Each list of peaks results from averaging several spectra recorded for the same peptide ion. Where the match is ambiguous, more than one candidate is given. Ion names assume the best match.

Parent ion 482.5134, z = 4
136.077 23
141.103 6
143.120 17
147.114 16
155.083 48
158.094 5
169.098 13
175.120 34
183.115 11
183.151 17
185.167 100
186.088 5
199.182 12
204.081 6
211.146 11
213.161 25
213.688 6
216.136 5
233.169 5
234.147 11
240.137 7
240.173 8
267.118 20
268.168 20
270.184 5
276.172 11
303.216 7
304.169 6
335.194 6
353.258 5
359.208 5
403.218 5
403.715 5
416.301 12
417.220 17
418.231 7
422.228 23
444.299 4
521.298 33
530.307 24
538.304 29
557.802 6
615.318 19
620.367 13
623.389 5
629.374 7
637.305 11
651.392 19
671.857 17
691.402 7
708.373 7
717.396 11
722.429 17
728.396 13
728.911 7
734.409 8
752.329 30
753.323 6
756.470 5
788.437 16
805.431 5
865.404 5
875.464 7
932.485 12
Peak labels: {"y1 +R": 175.120, "y2 +K": 303.216, "y3 +L": 416.301, "y6 +GED": 717.396, "y7 +A": 788.437, "y8 +S": 875.464, "y9 +G": 932.485, "b2 +LV": 213.161, "b3 +G": 270.184, "y1-NH3": 158.094, "a2": 185.167, "internal GPL": 268.168}
Call: LVGPLIDVM[Carbamidomethyl]GSAGEDLKR (moderate, 75%) or [Carbamidomethyl]-LVGPLIDVMGSAGEDLKR (very weak, 20%)
Localization is not certain.
From protein: Alanine--tRNA ligase (alaS, P00957)

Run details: Organism: Escherichia coli. MS/MS fragmentation: HCD.